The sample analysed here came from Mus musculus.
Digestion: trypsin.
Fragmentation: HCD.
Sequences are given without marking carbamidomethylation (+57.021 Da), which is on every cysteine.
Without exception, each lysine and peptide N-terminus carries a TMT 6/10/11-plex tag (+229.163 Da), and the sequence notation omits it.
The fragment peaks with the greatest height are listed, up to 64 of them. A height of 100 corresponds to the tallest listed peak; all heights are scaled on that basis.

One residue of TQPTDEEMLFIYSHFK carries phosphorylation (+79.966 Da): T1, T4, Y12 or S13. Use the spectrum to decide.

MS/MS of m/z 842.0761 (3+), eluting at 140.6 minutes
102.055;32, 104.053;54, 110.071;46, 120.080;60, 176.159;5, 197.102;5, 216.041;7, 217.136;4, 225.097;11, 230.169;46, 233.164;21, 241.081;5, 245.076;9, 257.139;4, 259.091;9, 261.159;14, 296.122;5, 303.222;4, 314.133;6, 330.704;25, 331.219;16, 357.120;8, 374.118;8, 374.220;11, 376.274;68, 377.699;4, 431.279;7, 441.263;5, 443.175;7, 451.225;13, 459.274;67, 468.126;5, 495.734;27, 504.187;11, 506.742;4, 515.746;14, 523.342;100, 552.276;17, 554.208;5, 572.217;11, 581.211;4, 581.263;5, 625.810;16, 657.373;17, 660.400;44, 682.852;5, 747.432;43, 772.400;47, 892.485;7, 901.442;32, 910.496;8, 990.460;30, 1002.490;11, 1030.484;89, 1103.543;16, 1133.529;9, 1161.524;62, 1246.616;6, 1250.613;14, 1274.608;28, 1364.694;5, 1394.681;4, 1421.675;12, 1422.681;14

On the basis of y4²⁺ at 374.220 and y4 at 747.432, the site that fits is Y12, not S13. The observation of b6 at 901.442, b7 at 1030.484 and b8 at 1161.524 is consistent with Y12 and inconsistent with T4. What is seen for b2 at 459.274, b7 at 1030.484 and b8 at 1161.524 fits Y12 and does not fit T1. It is on Y12, making the peptide TQPTDEEMLFIY[+79.9663]SHFK.

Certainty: 0.99
Annotated peaks:
mz,ion
376.27,y1
523.34,y2
660.40,y3
330.70,y3²⁺
747.43,y4
374.22,y4²⁺
990.46,y5
495.73,y5²⁺
1103.54,y6
552.28,y6²⁺
1250.61,y7
625.81,y7²⁺
331.22,b1
459.27,b2
657.37,b4
772.40,b5
901.44,b6
1030.48,b7
1161.52,b8
1274.61,b9
1421.68,b10
441.26,b2-H2O
303.22,a1
431.28,a2
1002.49,a7
1133.53,a8
1246.62,a9
197.10,int. SH-CO
225.10,int. SH
233.16,int. LF-CO
241.08,int. EE-H2O
245.08,int. DE
259.09,int. EE
261.16,int. LF
296.12,int. PTD-H2O
314.13,int. PTD
357.12,int. IY[+79.9663]
374.12,int. DEE
443.18,int. PTDE
468.13,int. Y[+79.9663]SH
504.19,int. FIY[+79.9663]
572.22,int. PTDEE
581.21,int. IY[+79.9663]SH
102.06,immonium E
104.05,immonium M
110.07,immonium H
120.08,immonium F
216.04,immonium Y(ph)
230.17,tag ion
1422.68,b10 isotope